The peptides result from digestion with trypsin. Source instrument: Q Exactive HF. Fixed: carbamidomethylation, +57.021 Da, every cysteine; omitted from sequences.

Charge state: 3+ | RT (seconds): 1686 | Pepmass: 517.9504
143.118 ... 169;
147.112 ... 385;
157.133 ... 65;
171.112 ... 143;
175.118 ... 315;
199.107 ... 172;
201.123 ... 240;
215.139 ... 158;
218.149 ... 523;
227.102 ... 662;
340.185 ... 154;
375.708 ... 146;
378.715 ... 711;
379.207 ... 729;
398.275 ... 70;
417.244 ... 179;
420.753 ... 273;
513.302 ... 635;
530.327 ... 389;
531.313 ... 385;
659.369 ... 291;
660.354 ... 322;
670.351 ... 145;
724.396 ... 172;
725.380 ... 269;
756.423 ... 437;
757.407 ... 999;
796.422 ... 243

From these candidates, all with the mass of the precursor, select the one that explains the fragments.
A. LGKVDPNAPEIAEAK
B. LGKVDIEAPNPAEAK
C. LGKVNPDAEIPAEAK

It is A, LGKVDPNAPEIAEAK. A count of matched b and y ions gives 10 for A, 5 for B and 7 for C.

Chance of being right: 0.99
Fragment matches: 147.112 -> y1 +K | 218.149 -> y2 +A | 531.313 -> y5 +IAE | 660.354 -> y6 +E | 757.407 -> y7 +P | 379.207 -> y7^2+ | 171.112 -> b2 +LG | 398.275 -> b4 +KV | 513.302 -> b5 +D | 724.396 -> b7 +PN | 201.123 -> y2-NH3 | 143.118 -> a2 | 199.107 -> int PE-CO | 227.102 -> int PE | 340.185 -> int PEI